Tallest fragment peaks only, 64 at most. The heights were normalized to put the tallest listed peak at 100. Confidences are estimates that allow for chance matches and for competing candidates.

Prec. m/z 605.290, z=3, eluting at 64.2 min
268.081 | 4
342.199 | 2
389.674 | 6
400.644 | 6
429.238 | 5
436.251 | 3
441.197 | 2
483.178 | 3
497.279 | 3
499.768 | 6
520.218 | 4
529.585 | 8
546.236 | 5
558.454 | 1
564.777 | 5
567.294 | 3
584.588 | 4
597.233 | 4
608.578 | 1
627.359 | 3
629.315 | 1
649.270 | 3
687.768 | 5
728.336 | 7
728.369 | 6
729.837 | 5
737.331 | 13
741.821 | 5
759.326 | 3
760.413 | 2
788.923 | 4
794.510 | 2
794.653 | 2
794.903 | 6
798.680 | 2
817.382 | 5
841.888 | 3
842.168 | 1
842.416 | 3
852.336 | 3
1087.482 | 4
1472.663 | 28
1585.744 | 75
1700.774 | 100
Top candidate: no peptide assigned
Neutral mass: 1812.848 Da

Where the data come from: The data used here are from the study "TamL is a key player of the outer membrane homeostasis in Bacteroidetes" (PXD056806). Species sampled: Flavobacterium johnsoniae. Sample details: medium: CYE medium. Protease for the digest: trypsin. For these measurements the instrument was timsTOF Pro.